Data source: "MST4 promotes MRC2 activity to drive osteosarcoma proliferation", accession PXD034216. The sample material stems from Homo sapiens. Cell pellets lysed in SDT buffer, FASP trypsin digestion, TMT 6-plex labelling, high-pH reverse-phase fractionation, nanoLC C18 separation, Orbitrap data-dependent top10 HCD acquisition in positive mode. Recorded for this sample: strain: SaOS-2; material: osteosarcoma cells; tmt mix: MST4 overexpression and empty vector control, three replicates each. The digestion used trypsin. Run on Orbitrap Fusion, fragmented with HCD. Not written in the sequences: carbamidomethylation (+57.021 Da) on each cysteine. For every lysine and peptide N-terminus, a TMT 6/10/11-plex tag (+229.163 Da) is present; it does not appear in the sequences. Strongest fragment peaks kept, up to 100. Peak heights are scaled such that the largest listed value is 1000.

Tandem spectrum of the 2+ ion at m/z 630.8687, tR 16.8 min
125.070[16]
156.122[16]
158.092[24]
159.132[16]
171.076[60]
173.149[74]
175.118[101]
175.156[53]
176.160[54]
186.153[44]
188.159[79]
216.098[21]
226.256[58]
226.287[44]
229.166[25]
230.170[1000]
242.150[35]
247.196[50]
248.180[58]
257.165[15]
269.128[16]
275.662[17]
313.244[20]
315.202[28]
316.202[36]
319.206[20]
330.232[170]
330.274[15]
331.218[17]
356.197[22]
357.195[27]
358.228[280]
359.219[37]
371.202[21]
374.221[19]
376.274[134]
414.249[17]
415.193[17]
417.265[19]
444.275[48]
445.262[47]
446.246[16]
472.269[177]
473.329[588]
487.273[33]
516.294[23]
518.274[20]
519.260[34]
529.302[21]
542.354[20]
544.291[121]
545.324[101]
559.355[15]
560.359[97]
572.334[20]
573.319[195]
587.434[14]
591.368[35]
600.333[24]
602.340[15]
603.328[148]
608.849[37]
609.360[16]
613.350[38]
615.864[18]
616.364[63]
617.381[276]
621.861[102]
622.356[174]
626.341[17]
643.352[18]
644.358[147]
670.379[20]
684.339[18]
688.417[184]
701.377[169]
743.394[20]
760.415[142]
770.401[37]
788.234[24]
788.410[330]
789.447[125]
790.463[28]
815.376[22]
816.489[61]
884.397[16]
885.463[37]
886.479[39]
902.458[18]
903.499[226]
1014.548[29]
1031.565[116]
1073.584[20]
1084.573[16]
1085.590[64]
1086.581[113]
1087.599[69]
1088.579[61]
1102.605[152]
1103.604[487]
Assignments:
  216.10 int NT
  230.17 whole tag
  330.23 a_1
  358.23 b_1
  376.27 y_1
  444.28 a_2
  472.27 b_2
  473.33 y_2
  542.35 y_3-H2O
  545.32 a_3
  560.36 y_3
  573.32 b_3
  616.36 a_4
  617.38 y_4
  621.86 parent-H2O^2+
  622.36 parent-NH3^2+
  626.34 b_4-H2O
  644.36 b_4
  688.42 y_5
  701.38 b_5
  760.42 a_6
  770.40 b_6-H2O
  788.41 b_6
  885.46 b_7
  886.48 y_7-NH3
Call: QNTAGSPK
Probability correct: 99%
Runners-up: none
Modifications: only the fixed ones
Elemental formula: C48[13C]8H95N13[15N]2O17
Calculated monoisotopic mass: 1259.7239 Da
Precursor error: -0.9 ppm
Explained intensity: 56%
Backbone bonds with an ion: 7 of 7
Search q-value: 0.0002
From protein: Partitioning defective 3 homolog (PARD3, Q8TEW0)
Position in protein: 182-189
Organism: Homo sapiens
Neutral mass: 1259.723 Da